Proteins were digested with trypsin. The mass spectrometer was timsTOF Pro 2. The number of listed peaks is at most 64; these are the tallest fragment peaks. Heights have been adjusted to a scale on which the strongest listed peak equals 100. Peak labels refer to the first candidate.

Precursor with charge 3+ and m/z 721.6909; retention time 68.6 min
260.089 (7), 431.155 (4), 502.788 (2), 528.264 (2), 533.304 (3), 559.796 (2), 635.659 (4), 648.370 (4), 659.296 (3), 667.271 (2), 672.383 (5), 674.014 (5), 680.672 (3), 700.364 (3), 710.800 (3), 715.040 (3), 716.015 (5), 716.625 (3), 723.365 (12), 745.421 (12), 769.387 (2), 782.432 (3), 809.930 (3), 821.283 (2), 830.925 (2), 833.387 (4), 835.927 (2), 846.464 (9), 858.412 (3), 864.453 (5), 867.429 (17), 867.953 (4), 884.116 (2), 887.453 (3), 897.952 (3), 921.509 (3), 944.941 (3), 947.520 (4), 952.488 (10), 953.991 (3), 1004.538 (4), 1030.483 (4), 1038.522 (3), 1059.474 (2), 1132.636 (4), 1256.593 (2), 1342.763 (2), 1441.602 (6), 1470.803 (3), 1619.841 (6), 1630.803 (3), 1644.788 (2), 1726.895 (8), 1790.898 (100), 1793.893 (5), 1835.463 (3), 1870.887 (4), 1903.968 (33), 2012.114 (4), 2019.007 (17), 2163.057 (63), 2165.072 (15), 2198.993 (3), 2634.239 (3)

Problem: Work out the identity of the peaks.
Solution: 260.089 is b3; 648.370 is y5; 659.296 is b13++; 716.015 is parent-NH3+++; 745.421 is y6; 809.930 is y14++; 821.283 is b8; 846.464 is y7; 867.429 is y15++; 887.453 is y16-NH3++; 947.520 is y8; 952.488 is y17++; 1004.538 is y9; 1038.522 is y19++; 1132.636 is y10; 1342.763 is y12; 1726.895 is y16-CH4SO; 1790.898 is y16; 1903.968 is y17; 2019.007 is y18; 2163.057 is parent

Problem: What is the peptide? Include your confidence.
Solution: SGDLGDM(ox)EPLKGTTPLM(ox)QKI, 99%

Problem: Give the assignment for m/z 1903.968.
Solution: That peak, m/z 1903.968, is y17: the last 17 residues (LGDMEPLKGTTPLMQKI), charge 1+.